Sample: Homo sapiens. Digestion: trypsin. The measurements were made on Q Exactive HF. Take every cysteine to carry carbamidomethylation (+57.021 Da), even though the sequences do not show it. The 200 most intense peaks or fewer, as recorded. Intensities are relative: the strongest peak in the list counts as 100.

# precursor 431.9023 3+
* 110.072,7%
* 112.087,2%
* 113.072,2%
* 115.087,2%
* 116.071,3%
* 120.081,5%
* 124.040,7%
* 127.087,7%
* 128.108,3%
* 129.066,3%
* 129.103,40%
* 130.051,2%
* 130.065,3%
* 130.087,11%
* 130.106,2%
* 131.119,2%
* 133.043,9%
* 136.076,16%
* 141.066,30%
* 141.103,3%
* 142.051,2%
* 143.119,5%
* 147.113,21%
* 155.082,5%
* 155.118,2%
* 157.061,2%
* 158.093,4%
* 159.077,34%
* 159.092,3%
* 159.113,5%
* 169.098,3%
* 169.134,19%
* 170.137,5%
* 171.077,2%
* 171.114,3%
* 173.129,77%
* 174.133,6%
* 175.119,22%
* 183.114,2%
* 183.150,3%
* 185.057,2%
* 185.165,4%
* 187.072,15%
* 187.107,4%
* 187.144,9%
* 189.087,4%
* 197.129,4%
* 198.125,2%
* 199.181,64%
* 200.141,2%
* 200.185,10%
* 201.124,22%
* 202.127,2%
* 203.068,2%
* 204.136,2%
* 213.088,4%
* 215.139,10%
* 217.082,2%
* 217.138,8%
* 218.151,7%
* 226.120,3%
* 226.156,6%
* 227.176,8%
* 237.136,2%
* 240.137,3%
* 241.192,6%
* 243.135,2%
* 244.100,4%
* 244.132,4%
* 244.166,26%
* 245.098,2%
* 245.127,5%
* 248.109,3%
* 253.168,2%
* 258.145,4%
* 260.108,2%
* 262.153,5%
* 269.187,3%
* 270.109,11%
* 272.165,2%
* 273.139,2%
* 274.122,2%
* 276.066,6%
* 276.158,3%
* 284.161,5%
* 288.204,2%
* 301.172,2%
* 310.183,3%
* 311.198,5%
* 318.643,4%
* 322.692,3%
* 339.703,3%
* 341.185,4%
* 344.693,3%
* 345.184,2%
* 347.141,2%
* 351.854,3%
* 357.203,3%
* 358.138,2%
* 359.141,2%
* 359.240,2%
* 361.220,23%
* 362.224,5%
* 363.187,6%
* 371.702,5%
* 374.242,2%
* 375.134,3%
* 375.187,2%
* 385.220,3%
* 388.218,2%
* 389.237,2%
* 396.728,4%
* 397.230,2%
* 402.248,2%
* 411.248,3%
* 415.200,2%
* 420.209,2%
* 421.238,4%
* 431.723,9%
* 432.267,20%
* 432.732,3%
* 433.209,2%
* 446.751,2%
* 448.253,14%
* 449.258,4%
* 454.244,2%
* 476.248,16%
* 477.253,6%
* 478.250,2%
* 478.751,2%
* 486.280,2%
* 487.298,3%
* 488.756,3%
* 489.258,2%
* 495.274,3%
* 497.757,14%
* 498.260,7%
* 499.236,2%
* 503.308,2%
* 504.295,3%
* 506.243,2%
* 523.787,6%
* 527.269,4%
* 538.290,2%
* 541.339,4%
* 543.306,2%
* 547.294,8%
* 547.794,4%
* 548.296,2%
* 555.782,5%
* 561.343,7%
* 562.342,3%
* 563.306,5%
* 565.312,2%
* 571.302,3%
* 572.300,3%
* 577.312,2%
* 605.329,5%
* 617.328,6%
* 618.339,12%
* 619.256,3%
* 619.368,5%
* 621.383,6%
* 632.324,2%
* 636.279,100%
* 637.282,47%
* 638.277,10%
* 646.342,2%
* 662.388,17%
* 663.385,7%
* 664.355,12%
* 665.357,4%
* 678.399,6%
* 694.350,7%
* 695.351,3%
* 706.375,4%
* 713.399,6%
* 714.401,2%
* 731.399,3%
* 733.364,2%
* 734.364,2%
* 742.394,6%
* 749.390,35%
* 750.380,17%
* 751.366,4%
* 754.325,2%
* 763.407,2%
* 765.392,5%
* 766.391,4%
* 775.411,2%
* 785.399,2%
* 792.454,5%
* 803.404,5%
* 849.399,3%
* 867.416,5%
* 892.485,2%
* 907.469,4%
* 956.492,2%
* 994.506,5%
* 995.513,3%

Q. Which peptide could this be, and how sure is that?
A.
1. SLVSDKTSISEK (confident)

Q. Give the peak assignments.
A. y1-H2O = 129.103; y1-NH3 = 130.087; y1 = 147.113; a2 = 173.129; a2 isotope = 174.133; b2-H2O = 183.114; b2 = 201.124; b2 isotope = 202.127; y2-H2O = 258.145; y2 = 276.158; y3-H2O = 345.184; y3 = 363.187; y7-NH3++ = 388.218; y7++ = 396.728; y7++ isotope = 397.230; y8++ = 454.244; y9-H2O++ = 488.756; y9-H2O++ isotope = 489.258; y9++ = 497.757; y9++ isotope = 498.260; y10-H2O++ = 538.290; y10++ = 547.294; y10++ isotope = 547.794; y10++ 2nd isotope = 548.296; y5 = 563.306; y6-H2O = 646.342; y6 = 664.355; y6 isotope = 665.357; b7 = 731.399; y7-NH3 = 775.411; y7 = 792.454; y8 = 907.469; y9 = 994.506; y9 isotope = 995.513

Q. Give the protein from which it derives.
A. Ladinin-1 (LAD1, O00515), residues 194 to 205.

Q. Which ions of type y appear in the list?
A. y1, y2, y3, y5, y6, y7, y8, y9 and y10.